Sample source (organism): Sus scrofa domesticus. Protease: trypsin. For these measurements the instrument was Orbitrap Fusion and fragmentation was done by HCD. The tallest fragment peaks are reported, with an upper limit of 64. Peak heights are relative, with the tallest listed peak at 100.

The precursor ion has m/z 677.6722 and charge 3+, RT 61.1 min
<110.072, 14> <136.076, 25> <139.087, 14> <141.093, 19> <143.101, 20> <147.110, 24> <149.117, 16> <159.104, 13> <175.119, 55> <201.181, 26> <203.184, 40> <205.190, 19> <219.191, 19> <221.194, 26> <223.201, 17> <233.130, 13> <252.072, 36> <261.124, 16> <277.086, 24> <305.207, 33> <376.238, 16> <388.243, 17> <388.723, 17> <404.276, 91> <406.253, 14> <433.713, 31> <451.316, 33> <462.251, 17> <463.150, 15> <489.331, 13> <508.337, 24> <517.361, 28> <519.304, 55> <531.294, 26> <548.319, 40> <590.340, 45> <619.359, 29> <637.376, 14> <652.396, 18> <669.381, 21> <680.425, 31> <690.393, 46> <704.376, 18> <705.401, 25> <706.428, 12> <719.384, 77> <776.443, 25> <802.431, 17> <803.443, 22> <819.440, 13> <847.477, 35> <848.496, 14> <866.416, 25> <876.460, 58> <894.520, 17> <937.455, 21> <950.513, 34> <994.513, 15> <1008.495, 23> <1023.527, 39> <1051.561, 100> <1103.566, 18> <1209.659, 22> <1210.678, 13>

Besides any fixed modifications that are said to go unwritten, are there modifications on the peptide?
Yes. Modification list: an iTRAQ 8-plex tag on the N-terminus and oxidation on M5.

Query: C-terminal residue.
Arginine (R)

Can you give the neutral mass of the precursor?
M = (m/z − 1.00728) × 3 = 2029.995 Da.

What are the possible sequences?
* [iTRAQ8plex]-VDAEM[Oxidation]AAFGEAAPYLR, probability 0.99

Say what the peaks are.
136.076 -> Y immonium, 175.119 -> y1, 404.276 -> b1, 463.150 -> int(DAEM[Oxidation]), 519.304 -> b2, 531.294 -> y4-NH3, 548.319 -> y4, 590.340 -> b3, 619.359 -> y5, 690.393 -> y6, 719.384 -> b4, 819.440 -> y7, 866.416 -> b5, 876.460 -> y8, 937.455 -> b6, 1008.495 -> b7, 1023.527 -> y9

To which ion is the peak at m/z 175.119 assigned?
Peak m/z 175.119 -> y1: the last residue (R), charge 1+.

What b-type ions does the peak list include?
b1, b2, b3, b4, b5, b6 and b7.

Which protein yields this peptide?
Myosin-7 (MYH7, P79293), residues 2 to 17; it is shared, with other genes numbering 16.

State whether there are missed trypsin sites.
No missed cleavages.